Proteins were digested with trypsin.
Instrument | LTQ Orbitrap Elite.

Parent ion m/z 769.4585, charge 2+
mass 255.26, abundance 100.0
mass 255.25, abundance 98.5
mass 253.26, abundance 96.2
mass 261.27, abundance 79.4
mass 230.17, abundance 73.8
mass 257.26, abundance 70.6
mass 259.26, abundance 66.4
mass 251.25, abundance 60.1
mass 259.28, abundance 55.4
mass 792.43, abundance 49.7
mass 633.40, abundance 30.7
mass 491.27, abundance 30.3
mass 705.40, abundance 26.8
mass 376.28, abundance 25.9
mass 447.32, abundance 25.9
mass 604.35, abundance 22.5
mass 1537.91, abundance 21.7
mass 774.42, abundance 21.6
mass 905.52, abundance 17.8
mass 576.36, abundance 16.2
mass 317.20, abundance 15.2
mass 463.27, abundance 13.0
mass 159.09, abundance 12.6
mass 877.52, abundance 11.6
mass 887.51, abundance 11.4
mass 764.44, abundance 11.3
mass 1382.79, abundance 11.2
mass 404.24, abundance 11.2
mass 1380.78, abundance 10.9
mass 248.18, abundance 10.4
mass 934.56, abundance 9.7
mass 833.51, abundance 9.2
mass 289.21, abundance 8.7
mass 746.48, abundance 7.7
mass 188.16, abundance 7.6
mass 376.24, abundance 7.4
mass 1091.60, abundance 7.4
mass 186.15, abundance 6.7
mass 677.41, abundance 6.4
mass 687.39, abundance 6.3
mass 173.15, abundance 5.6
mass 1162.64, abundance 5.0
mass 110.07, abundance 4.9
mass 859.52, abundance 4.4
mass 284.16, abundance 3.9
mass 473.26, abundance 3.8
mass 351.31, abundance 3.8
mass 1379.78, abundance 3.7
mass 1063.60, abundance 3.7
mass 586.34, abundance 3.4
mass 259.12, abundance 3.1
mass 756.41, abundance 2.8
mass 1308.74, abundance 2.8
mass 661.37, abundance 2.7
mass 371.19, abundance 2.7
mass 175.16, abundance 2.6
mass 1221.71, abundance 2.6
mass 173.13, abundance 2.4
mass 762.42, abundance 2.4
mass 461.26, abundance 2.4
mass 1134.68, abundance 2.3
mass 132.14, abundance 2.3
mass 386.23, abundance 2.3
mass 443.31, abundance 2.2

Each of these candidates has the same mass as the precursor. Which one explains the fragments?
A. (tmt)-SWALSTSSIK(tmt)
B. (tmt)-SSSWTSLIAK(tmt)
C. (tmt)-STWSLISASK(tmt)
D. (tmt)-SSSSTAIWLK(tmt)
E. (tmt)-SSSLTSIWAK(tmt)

Answer: E

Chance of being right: 0.99
Fragment matches:
  159.09 imm(W)
  230.17 cleaved tag
  289.21 a1
  317.20 b1
  376.24 a2
  376.28 y1
  386.23 b2-H2O
  404.24 b2
  447.32 y2
  463.27 a3
  473.26 b3-H2O
  491.27 b3
  576.36 a4
  586.34 b4-H2O
  604.35 b4
  633.40 y3
  677.41 a5
  687.39 b5-H2O
  705.40 b5
  746.48 y4
  764.44 a6
  774.42 b6-H2O
  792.43 b6
  833.51 y5
  877.52 a7
  887.51 b7-H2O
  905.52 b7
  934.56 y6
  1063.60 a8
  1091.60 b8
  1134.68 y8
  1162.64 b9
  1221.71 y9
  1537.91 p